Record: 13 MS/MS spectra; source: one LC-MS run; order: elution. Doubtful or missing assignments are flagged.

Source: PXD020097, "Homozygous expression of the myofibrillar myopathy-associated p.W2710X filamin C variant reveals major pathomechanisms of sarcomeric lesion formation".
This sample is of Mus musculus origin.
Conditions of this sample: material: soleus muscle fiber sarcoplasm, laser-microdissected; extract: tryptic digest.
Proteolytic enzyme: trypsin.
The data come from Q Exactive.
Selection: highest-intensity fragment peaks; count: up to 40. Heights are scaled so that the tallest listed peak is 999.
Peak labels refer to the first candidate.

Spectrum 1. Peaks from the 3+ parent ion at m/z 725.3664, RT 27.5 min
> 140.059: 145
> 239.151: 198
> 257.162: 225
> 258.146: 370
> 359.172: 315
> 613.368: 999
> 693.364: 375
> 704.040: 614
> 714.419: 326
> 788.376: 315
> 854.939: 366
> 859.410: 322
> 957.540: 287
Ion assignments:
  613.368 y5
  714.419 y6
  957.540 y8
  359.172 b5++
  788.376 b6
  859.410 b7
  257.162 y2-H2O
  258.146 y2-NH3
  704.040 parent-CH4SO+++
Match: (+57.02)-IRDQM(+15.99)AATEQDKTPLQQK (doubtful)

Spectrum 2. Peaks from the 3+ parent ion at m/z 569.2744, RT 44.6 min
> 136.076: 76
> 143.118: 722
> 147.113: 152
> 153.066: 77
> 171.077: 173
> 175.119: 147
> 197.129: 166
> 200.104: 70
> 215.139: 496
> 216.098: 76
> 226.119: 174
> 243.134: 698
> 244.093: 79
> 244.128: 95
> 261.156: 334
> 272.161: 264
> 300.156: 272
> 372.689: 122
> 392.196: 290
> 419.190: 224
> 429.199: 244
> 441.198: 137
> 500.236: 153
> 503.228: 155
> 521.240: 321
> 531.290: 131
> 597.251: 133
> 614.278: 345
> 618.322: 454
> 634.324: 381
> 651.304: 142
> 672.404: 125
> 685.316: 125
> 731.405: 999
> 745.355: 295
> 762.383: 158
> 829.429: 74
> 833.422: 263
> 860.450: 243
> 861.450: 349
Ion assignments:
  147.113 y1
  261.156 y2
  392.196 y3
  521.240 y4
  634.324 y5
  762.383 y6
  833.422 y7
  300.156 b2
  429.199 b3
  500.236 b4
  614.278 b6
  685.316 b7
  244.128 y2-NH3
  503.228 y4-H2O
  745.355 y6-NH3
  372.689 y6-H2O++
  143.118 a1
  272.161 a2
  200.104 internal AQ
  215.139 internal IE-CO
  243.134 internal IE
Match: (+57.02)-LEEAGGATSAQIEMNK (leaning)

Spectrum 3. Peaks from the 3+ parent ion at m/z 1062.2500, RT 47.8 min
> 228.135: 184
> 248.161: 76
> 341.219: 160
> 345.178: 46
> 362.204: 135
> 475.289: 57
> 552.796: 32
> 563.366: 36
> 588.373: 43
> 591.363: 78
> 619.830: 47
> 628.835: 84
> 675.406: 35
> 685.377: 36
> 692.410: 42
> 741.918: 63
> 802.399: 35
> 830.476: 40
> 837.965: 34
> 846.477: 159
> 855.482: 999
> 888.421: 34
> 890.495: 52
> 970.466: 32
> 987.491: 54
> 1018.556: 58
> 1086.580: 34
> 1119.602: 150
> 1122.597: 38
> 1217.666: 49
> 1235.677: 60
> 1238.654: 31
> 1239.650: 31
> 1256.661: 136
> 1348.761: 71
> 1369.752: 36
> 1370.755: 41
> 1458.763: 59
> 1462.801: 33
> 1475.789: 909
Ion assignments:
  692.410 y6
  1256.661 y11
  628.835 y11++
  1369.752 y12
  685.377 y12++
  741.918 y13++
  1348.761 y24++
  228.135 b2
  1238.654 y11-H2O
  1239.650 y11-NH3
  619.830 y11-H2O++
  1370.755 y12 iso1
Match: NIMKSLIIELSKENSLITQFTSFVAVEK selected as M+2 (tentative)

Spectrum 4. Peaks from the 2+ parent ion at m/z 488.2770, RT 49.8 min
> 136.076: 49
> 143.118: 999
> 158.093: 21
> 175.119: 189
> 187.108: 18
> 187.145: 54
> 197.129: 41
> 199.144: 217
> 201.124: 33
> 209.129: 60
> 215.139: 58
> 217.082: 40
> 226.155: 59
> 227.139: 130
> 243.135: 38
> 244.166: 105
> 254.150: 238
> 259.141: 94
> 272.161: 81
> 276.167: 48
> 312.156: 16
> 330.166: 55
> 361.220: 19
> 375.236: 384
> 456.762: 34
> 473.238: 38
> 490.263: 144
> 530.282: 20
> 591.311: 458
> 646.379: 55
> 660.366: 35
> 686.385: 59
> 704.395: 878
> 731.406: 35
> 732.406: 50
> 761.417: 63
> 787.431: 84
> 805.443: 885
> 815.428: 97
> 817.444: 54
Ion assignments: none
Match: no reliable match

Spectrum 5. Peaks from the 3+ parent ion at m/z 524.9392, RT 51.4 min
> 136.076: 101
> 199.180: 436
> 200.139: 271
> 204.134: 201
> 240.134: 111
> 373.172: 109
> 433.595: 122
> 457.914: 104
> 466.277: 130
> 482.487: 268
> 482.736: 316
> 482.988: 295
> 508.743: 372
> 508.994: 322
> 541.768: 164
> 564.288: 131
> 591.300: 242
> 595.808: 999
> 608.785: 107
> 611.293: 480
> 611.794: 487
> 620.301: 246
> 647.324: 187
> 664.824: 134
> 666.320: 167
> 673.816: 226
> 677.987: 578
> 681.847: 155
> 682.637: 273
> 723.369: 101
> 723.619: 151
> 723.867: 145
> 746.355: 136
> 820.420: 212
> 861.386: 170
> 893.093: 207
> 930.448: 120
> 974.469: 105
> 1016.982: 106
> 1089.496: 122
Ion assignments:
  204.134 y1
  746.355 y5
  861.386 y6
  974.469 y7
  1089.496 y8
  673.816 y11++
  199.180 a2
  136.076 Y immonium
Match: LLGSLDIDHNQYK(+57.02) (doubtful); LLGSLDIDH(+57.02)NQYK (doubtful)
The fragments leave the site open.

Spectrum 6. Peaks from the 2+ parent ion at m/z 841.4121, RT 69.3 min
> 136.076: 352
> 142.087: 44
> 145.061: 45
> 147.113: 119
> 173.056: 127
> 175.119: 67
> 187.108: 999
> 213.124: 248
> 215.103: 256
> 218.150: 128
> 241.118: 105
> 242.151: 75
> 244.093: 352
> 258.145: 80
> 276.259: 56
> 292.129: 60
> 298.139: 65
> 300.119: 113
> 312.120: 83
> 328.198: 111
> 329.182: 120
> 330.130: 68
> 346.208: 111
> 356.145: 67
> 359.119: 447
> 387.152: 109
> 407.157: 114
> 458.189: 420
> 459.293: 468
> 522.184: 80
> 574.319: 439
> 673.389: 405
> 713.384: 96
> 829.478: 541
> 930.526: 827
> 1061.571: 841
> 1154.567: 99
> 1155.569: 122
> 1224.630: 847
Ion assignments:
  147.113 y1
  218.150 y2
  346.208 y3
  459.293 y4
  574.319 y5
  673.389 y6
  829.478 y7
  930.526 y8
  1061.571 y9
  1224.630 y10
  215.103 b2
  330.130 b3
  387.152 b4
  458.189 b5
  328.198 y3-H2O
  329.182 y3-NH3
  312.120 b3-H2O
  187.108 a2
  145.061 internal DG-CO
  173.056 internal DG
  242.151 internal LQ
  244.093 internal DGA
  258.145 internal TK(+27.99)
  292.129 internal GAY
  407.157 internal DGAY
  136.076 Y immonium
Match: DVDGAYMTK(+27.99)VDLQAK (fairly confident)

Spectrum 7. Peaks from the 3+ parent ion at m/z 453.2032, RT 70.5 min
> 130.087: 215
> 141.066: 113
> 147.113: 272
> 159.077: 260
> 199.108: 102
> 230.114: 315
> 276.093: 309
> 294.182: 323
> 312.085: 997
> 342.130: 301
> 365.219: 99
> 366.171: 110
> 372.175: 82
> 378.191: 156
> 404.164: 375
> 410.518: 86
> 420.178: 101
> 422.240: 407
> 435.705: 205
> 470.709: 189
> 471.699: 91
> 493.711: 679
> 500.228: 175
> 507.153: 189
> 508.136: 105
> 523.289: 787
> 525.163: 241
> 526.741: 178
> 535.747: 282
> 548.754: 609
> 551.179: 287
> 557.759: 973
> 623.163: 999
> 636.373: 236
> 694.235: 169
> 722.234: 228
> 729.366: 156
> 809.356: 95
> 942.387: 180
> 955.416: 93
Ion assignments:
  147.113 y1
  294.182 y2
  365.219 y3
  422.240 y4
  523.289 y5
  636.373 y6
  557.759 y10++
  372.175 y10+++
  410.518 y11+++
  508.136 b5
  623.163 b6
  722.234 b7
  130.087 y1-NH3
  500.228 y9-H2O++
  548.754 y10-H2O++
  694.235 a7
  141.066 internal TG-H2O
  159.077 internal TG
  230.114 internal TGA
Match: GADPEDVITGAFK with a calcium ion in place of two protons (+37.947 Da) (unlocalised) (fairly confident)

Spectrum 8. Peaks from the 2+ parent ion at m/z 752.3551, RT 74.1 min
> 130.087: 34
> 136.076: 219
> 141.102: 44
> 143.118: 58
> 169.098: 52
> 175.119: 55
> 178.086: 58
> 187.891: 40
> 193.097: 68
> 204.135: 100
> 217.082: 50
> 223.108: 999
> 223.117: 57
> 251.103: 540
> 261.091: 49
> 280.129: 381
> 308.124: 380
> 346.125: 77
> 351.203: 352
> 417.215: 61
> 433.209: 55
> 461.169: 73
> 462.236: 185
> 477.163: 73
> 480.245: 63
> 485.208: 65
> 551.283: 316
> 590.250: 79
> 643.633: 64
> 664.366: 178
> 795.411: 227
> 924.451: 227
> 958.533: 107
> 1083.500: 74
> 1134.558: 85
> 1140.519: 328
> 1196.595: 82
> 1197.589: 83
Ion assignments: none
Match: unidentified

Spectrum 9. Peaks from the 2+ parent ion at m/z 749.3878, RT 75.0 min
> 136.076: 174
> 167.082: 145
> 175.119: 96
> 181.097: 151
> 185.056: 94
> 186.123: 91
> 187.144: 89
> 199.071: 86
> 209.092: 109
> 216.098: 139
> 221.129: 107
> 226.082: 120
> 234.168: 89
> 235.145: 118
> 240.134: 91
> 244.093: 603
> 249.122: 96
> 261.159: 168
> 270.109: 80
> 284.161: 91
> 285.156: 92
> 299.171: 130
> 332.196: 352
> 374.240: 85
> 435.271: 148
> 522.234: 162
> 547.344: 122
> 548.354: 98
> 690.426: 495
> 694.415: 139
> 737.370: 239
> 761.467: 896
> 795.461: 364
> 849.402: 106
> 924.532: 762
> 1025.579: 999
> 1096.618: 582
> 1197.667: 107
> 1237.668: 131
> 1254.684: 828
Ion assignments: none
Match: not identified

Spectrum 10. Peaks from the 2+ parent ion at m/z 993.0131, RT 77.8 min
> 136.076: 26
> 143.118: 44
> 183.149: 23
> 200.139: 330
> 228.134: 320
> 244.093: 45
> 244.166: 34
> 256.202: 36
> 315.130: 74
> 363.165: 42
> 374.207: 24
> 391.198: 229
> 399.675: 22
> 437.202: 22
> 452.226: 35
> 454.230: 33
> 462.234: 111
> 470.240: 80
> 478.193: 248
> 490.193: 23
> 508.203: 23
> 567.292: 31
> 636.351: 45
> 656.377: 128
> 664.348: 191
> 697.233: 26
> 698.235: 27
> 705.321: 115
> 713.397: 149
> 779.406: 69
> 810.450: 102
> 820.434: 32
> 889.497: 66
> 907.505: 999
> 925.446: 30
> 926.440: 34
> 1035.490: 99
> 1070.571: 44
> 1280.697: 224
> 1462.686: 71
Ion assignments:
  244.166 y2
  656.377 y6
  713.397 y7
  810.450 y8
  907.505 y9
  1070.571 y10
  1280.697 y12
  228.134 b2
  391.198 b3
  462.234 b4
  705.321 b6
  374.207 y3-NH3
  200.139 a2
  244.093 internal QD
  315.130 internal AQD
  363.165 internal YAQ
  454.230 internal QDPL
  478.193 internal YAQD
  567.292 internal PGPPAF
  136.076 Y immonium
Match: (+57.02)-AVYAQDPLYPPGPPAFPK (leaning)

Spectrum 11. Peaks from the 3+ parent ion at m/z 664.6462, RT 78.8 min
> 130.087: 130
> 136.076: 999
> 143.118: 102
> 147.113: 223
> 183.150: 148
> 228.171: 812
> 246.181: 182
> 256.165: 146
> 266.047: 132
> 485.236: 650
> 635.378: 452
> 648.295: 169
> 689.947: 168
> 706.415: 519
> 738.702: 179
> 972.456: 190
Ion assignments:
  147.113 y1
  246.181 y2
  635.378 y5
  706.415 y6
  256.165 b2
  485.236 b4
  648.295 b5
  130.087 y1-NH3
  228.171 a2
  136.076 Y immonium
Match: (+57.02)-VVNDYGEDSSYAELFVK (tentative)

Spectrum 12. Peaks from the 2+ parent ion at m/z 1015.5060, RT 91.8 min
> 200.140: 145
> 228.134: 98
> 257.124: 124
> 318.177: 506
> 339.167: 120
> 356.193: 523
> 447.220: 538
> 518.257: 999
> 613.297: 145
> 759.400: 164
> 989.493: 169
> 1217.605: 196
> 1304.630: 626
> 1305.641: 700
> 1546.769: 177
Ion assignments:
  318.177 y3
  447.220 y4
  518.257 y5
  759.400 y7
  989.493 y9
  1217.605 y11
  1304.630 y12
  1546.769 y14
  228.134 b2
  356.193 b3
  613.297 b5
  339.167 b3-NH3
  200.140 a2
  257.124 internal QQ
  1305.641 y12 iso1
Match: NLQQEISDLTEQIAEGGK(+57.02) (tentative); NLQQEISDLTEQIAE(+57.02)GGK (doubtful)
The fragments leave the site open.

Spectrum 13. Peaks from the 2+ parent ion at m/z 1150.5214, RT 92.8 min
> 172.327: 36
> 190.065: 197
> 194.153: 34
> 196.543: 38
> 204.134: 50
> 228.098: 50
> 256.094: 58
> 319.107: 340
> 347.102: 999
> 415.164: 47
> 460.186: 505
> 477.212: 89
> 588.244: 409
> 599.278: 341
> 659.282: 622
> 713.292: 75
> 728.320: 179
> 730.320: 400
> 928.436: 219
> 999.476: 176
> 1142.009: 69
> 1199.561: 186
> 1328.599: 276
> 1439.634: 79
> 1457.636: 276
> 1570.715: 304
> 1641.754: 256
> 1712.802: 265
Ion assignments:
  204.134 y2
  599.278 y5
  728.320 y6
  928.436 y8
  999.476 y9
  1199.561 y11
  1328.599 y12
  1457.636 y13
  1570.715 y14
  1641.754 y15
  1712.802 y16
  347.102 b2
  460.186 b3
  588.244 b4
  659.282 b5
  730.320 b6
  1439.634 y13-H2O
  713.292 b6-NH3
  190.065 a1
  319.107 a2
  1142.009 parent-NH3++
Match: (+57.02)-C(+57.02)ELQAALEEAEASLEHEEGK (doubtful); (+57.02)-C(+57.02)EIQAALEEAEASLEHEEGK (doubtful)
Mass alone cannot separate the I and L versions.